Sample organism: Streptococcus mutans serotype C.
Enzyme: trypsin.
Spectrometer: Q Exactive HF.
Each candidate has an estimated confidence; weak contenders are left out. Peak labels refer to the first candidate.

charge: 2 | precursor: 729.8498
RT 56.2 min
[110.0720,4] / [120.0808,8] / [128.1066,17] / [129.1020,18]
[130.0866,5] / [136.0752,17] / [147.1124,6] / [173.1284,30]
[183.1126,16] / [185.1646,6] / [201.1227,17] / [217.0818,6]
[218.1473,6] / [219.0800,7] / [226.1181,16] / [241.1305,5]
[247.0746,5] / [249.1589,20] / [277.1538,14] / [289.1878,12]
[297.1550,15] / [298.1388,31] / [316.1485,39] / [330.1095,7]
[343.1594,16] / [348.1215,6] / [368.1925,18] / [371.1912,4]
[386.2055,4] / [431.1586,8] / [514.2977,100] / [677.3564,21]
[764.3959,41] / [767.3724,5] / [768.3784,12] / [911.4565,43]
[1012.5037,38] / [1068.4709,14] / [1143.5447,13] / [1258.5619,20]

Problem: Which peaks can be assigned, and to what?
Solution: y5 (514.30) | y8 (911.46) | y7 (764.40) | b3 (316.15) | y9 (1012.50) | b3-18 (298.14) | a2 (173.13) | y6 (677.36) | y11 (1258.56) | y1-18 (129.10) | internal PQAA (368.19) | immonium Y (136.08) | b2 (201.12) | b2-18 (183.11) | internal PQ (226.12) | internal PQA (297.16) | y10 (1143.54) | y3 (289.19) | immonium F (120.08) | internal DM-28 (219.08) | internal TDM-18 (330.11) | internal TDM (348.12) | internal TD (217.08) | y2 (218.15) | y1 (147.11) | y1-17 (130.09) | internal DM (247.07)

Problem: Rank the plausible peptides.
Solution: VTDMTFSYPQAAK
Conf.: 99%

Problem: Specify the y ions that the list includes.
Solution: y1, y2, y3, y5, y6, y7, y8, y9, y10 and y11.

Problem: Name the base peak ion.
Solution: You are looking at y5 at m/z 514.2977, which corresponds to the last 5 residues (PQAAK), charge 1+.